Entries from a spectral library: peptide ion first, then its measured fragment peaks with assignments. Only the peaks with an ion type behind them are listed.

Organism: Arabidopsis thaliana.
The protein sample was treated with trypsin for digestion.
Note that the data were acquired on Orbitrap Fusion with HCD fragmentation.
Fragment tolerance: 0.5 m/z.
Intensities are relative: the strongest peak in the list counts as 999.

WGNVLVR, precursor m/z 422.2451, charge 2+
226.18 (21)(b2-H2O) 244.17 (75)(b2) 274.30 (121)(y2)
330.21 (24)(a3) 358.18 (34)(b3) 387.35 (209)(y3)
413.54 (91)(parent-H2O(2+)) 486.50 (187)(y4) 600.52 (321)(y5)
601.59 (146)(y5 iso1) 657.52 (999)(y6) 658.57 (457)(y6 iso1)
Probability correct: 0.95

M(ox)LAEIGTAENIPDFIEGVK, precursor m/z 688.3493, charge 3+
233.24 (100)(a2) 261.19 (128)(b2) 303.30 (57)(y3)
332.26 (60)(b3) 432.25 (61)(y4) 453.07 (370)(y8(2+))
461.21 (131)(b4) 574.37 (120)(b5) 692.48 (132)(y6)
714.39 (105)(b7-H2O) 732.49 (110)(b7) 803.51 (112)(b8)
804.47 (52)(b8 iso1) 807.57 (129)(y7) 808.52 (61)(y7 iso1)
904.62 (999)(y8) 905.62 (609)(y8 iso1) 932.55 (125)(b9)
933.49 (59)(b9 iso1) 1017.74 (64)(y9) 1046.51 (84)(b10)
1047.64 (54)(b10 iso1) 1131.74 (45)(y10)
Probability correct: 0.99

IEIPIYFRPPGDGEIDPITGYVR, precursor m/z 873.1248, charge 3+
215.18 (338)(a2) 243.15 (801)(b2) 356.28 (62)(b3)
494.49 (51)(y4) 595.32 (145)(y5) 596.49 (24)(y5 iso1)
793.78 (114)(y15(2+)) 805.58 (999)(y7) 806.60 (433)(y7 iso1)
920.62 (118)(y8) 921.54 (38)(y8 iso1) 945.40 (207)(y17(2+))
946.75 (57)(b17-H2O(2+)) 1026.62 (271)(y18(2+)) 1033.68 (47)(y9)
1188.28 (67)(y21(2+)) 1219.80 (125)(y11) 1220.82 (93)(y11 iso1)
Probability correct: 0.99